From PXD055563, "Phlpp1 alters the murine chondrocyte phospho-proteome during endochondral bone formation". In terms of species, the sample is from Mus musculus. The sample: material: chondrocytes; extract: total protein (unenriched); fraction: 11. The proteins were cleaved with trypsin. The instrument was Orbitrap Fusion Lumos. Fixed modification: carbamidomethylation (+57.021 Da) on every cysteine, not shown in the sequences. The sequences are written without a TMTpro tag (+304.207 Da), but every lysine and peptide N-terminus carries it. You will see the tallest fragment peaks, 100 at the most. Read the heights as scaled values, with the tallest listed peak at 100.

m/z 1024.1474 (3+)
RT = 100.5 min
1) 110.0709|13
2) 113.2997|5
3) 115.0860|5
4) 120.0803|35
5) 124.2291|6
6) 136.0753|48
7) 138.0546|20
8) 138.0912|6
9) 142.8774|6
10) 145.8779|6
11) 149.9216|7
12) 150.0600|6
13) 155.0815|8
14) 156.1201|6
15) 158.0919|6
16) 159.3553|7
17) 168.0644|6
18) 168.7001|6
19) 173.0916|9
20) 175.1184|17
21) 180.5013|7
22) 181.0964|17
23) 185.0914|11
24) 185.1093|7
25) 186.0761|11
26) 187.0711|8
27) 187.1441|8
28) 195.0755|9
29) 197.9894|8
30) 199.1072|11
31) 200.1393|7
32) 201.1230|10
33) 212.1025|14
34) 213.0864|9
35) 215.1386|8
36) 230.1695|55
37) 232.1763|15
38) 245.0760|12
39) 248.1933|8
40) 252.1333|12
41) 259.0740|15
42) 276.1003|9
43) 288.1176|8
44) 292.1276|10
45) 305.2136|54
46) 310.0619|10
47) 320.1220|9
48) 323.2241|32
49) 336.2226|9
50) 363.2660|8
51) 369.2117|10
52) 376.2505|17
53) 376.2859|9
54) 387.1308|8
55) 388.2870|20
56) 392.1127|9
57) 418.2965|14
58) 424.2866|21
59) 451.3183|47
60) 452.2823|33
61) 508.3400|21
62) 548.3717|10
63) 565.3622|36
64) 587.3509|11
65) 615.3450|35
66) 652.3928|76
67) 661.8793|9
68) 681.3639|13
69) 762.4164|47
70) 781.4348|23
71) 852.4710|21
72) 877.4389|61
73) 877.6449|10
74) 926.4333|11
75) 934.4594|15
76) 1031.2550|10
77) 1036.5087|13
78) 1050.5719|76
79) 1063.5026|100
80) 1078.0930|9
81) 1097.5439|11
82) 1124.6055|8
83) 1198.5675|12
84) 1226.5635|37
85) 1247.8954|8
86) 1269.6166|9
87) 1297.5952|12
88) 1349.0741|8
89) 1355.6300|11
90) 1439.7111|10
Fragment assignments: 451.3183 -> y_1; 508.3400 -> y_2; 565.3622 -> y_3; 652.3928 -> y_4; 781.4348 -> y_5; 852.4710 -> y_6; 1050.5719 -> y_8; 452.2823 -> b_1; 615.3450 -> b_2; 762.4164 -> b_3; 877.4389 -> b_4; 934.4594 -> b_5; 1063.5026 -> b_6; 1226.5635 -> b_7; 1297.5952 -> b_8; 424.2866 -> a_1; 587.3509 -> a_2; 1198.5675 -> a_7; 155.0815 -> int(TA-18); 173.0916 -> int(TA); 181.0964 -> int(PT-18); 187.0711 -> int(GE); 199.1072 -> int(PT); 245.0760 -> int(DE); 276.1003 -> int(M(+15.99)Q); 288.1176 -> int(AES); 292.1276 -> int(YAG); 320.1220 -> int(FN(+0.98)G); 392.1127 -> int(DEM(+15.99)); 120.0803 -> immonium F; 136.0753 -> immonium Y; 305.2136 -> intact tag
First choice: FYFN(+0.98)GEYAGFDEM(+15.99)QPTAESGGK (99%)
Calculated monoisotopic mass: 3069.4199 Da
Mass error: +0.1 ppm
Intensity explained: 60%
Backbone bonds with an ion: 15 of 21
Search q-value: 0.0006
Source protein: Phosphoserine phosphatase (Psph, Q99LS3)
Position in protein: 137-158
Neutral mass: 3069.420 Da
Stretches of unproven order: G9-Q14, P15-T16